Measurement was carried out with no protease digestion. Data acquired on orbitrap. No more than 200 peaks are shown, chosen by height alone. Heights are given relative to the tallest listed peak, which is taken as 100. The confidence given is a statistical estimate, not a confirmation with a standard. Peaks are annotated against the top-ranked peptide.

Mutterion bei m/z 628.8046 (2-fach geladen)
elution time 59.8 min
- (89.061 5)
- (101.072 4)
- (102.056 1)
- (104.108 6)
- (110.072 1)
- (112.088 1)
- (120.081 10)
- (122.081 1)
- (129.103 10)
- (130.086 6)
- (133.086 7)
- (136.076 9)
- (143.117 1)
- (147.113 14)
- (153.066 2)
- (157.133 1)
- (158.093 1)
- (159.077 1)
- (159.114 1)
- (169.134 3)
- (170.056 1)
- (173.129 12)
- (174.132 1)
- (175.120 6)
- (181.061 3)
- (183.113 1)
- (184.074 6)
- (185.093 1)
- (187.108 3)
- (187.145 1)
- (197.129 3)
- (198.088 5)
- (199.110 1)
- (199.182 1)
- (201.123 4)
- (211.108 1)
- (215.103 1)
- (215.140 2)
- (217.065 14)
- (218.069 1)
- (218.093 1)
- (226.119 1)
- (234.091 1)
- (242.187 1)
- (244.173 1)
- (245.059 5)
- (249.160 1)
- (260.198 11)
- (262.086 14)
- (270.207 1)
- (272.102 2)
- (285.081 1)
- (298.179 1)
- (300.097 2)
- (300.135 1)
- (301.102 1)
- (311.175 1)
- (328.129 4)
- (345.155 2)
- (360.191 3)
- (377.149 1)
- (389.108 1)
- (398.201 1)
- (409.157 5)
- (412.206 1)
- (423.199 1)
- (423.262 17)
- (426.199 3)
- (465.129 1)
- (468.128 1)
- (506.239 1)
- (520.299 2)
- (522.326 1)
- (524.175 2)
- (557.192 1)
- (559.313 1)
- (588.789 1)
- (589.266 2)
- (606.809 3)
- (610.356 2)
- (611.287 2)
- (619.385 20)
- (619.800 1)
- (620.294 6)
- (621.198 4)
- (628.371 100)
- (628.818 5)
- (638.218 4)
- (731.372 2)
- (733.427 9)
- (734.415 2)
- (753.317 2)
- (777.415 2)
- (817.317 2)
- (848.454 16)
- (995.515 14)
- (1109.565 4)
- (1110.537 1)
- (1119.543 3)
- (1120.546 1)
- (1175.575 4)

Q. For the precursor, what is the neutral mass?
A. Subtract 1.00728 from the m/z and multiply the result by 2: 1255.595 Da.

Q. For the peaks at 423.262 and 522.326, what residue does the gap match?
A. The gap equals 99.064 and corresponds to valine (V), which has a residue mass of 99.068.

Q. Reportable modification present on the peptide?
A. Yes; oxidation on M1.

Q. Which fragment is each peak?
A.
- 147.113: y1
- 260.198: y2
- 423.262: y3
- 522.326: y4
- 619.385: y5
- 733.427: y6
- 848.454: y7
- 995.515: y8
- 1109.565: y9
- 262.086: b2
- 409.157: b3
- 129.103: y1-H2O
- 130.086: y1-NH3
- 242.187: y2-H2O
- 198.088: b2-CH4SO
- 245.059: b2-NH3
- 345.155: b3-CH4SO
- 621.198: b5-NH3
- 817.317: b7-NH3
- 234.091: a2
- 619.800: precursor-H2O^2+
- 620.294: precursor-NH3^2+
- 169.134: internal PV-CO
- 197.129: internal PV
- 311.175: internal NPV
- 360.191: internal PVY
- 377.149: internal NFD
- 426.199: internal DNPV
- 120.081: immonium F
- 136.076: immonium Y

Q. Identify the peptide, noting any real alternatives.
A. M[Oxidation]NFDNPVYLK
Certainty: high

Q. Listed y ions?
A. y1, y2, y3, y4, y5, y6, y7, y8 and y9.